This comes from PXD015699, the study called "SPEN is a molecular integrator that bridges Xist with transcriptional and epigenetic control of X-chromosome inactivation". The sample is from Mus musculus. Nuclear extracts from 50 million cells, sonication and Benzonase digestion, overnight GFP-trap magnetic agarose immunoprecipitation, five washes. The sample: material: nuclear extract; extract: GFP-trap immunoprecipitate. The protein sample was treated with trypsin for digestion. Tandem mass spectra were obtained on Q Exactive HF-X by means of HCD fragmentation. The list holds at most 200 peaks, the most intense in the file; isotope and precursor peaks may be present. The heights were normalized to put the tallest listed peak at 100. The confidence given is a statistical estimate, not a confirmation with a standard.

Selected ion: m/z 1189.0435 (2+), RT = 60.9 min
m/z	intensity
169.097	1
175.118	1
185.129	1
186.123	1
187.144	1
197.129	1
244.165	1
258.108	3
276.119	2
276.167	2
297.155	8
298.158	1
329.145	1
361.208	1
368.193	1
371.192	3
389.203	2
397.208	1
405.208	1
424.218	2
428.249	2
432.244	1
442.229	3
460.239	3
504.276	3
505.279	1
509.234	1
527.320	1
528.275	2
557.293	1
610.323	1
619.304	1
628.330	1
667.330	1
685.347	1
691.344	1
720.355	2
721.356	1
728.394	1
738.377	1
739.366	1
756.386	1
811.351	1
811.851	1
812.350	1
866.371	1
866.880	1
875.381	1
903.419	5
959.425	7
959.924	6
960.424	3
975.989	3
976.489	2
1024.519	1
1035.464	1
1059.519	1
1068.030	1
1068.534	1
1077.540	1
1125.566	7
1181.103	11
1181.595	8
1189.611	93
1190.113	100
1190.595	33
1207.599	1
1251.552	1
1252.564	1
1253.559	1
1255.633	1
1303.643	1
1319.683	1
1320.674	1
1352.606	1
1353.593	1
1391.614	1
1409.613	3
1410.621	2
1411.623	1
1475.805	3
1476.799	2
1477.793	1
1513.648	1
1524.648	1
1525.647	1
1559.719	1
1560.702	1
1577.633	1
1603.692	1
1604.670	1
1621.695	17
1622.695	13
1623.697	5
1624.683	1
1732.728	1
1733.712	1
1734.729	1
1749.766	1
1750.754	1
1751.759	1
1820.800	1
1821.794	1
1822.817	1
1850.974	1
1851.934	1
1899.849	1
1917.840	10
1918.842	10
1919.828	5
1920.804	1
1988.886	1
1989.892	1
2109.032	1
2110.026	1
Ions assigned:
175.118 y1 +R
276.167 y2 +T
405.208 y3 +E
504.276 y4 +V
619.304 y5 +D
720.355 y6 +T
1035.464 y8 +EW
1251.552 y10 +ES
1352.606 y11 +T
1409.613 y12 +G
1524.648 y13 +D
1621.695 y14 +P
811.351 y14²⁺
1749.766 y15 +Q
875.381 y15²⁺
1820.800 y16 +A
1917.840 y17 +P
959.425 y17²⁺
1988.886 y18 +A
276.119 b3 +SST
389.203 b4 +L
460.239 b5 +A
557.293 b6 +P
628.330 b7 +A
756.386 b8 +Q
1391.614 y12-H2O
1603.692 y14-H2O
1604.670 y14-NH3
1732.728 y15-NH3
866.371 y15-H2O²⁺
1899.849 y17-H2O
258.108 b3-H2O
371.192 b4-H2O
442.229 b5-H2O
610.323 b7-H2O
738.377 b8-H2O
739.366 b8-NH3
361.208 a4
432.244 a5
728.394 a8
169.097 int AP
185.129 int LA
297.155 int PAQ
368.193 int APAQ
509.234 int PAQPD
298.158 int PAQ iso1
505.279 y4 iso1
721.356 y6 iso1
811.851 y14²⁺ iso1
812.350 y14²⁺ iso2
866.880 y15-H2O²⁺ iso1
959.924 y17²⁺ iso1
960.424 y17²⁺ iso2
1252.564 y10 iso1
1253.559 y10 iso2
1410.621 y12 iso1
1411.623 y12 iso2
1525.647 y13 iso1
1622.695 y14 iso1
1623.697 y14 iso2
1821.794 y16 iso1
1918.842 y17 iso1
1989.892 y18 iso1
Peptide matches: {"SSTLAPAQPDGTESEWTDVETR": "very strong, 99%"}
Modified residues: none | Precursor error: +0.3 ppm | Share of listed intensity explained: 32% | Bonds covered: 17 of 21 | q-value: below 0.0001 | Protein: Kinesin-like protein KIF23 (Kif23, E9Q5G3) | Position in protein: 904-925 | Protein's organism: Mus musculus